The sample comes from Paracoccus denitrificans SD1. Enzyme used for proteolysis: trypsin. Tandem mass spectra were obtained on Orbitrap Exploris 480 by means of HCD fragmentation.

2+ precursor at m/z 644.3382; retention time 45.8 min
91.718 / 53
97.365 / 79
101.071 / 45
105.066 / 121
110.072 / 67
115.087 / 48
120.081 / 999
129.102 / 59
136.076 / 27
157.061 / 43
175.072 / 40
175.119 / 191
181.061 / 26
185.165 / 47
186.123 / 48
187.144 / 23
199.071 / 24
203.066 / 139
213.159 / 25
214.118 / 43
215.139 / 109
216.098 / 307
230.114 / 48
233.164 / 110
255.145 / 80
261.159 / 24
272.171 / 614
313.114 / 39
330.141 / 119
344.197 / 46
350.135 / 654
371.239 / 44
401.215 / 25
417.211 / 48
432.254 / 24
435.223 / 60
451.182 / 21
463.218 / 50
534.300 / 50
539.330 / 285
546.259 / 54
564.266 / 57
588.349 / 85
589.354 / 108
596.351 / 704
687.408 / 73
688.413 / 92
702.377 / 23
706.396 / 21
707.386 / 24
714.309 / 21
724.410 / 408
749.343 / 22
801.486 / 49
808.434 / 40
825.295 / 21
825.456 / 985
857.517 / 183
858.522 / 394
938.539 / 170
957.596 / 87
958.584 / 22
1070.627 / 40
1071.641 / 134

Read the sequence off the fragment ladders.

The precursor has m/z 644.3382 and charge 2+, which gives a neutral mass of 1286.662 Da.

y series (read from the C-terminus; start 19.018, water plus a proton):
y1 175.119: +156.101 = R
y2 272.171: +97.052 = P
y3 371.239: +99.068 = V
y5 539.330: +168.091 = maybe A + P; order not shown
y6 596.351: +57.021 = G
y7 724.410: +128.059 = Q
y8 825.456: +101.046 = T
y9 938.539: +113.083 = L/I
Gap from the last y ion to MH+: 349.13 = maybe W + Y; order not shown

b ions in order from the N-terminus, measured from a proton (1.007):
b2 203.066: +202.059 = maybe A + M, or C + V, or D + S; order not shown
b3 350.135: +147.069 = F
b4 463.218: +113.083 = L/I
b5 564.266: +101.048 = T
b7 749.343: +185.077 = maybe A + N, or G + Q; order not shown

Together the steps give <202.059>FLTQG<168.091>VPR, with each open stretch written as its mass. Any L could be I.

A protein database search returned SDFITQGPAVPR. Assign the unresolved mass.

SD accounts for the 202.059 gap (calc. 202.059).
PA accounts for the 168.091 gap (calc. 168.090).
Whole peptide: calculated 1286.662 Da, measured 1286.662.

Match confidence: 0.99
Peaks accounted for: imm. F 120.081; y8 825.456; y6 596.351; b3 350.135; y2 272.171; y7 724.410; y5 539.330; y1 175.119; y9 938.539; b2 203.066; int(FI-CO) 233.164; int(IT) 215.139; y2-NH3 255.145; a4 435.223; b5 564.266; b5-H2O 546.259; b4 463.218; y10-H2O++ 534.300; int(TQ) 230.114; imm. Q 101.071; y3 371.239; y8-NH3 808.434; a2 175.072; int(FI) 261.159; y7-NH3 707.386; int(IT-CO) 187.144; b7 749.343